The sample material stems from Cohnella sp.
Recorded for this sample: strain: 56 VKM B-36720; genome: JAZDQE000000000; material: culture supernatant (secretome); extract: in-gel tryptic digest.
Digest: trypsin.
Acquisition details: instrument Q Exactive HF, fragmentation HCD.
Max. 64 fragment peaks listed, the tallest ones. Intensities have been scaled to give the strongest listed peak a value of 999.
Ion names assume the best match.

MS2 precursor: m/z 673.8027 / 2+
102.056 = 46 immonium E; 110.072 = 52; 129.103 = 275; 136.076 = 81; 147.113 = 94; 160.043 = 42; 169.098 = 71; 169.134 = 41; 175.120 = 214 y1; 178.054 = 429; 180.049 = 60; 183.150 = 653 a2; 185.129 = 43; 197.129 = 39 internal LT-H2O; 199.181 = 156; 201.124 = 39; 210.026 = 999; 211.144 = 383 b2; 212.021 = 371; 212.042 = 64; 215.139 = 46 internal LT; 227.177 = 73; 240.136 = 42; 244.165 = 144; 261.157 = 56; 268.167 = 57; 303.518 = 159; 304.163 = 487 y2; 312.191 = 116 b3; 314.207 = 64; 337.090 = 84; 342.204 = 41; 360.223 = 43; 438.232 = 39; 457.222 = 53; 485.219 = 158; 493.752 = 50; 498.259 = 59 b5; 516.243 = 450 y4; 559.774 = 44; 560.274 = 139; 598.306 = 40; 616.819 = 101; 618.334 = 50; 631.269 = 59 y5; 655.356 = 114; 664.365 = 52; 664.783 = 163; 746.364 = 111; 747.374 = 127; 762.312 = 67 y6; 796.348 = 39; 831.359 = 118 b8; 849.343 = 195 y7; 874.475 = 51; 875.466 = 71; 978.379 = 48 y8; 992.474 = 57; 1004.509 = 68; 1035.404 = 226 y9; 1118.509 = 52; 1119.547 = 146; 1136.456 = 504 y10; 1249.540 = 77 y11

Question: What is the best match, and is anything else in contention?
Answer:
  PLTGESMDPDER	99%

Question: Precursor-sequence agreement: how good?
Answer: Theory gives m/z 673.7983; the error is then +6.6 ppm.

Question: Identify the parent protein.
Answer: PrkA family serine protein kinase (KB449_06955, A0ABT6TCZ9, Cohnella hashimotonis), residues 511 to 522.

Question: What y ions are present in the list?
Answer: y1, y2, y4, y5, y6, y7, y8, y9, y10 and y11.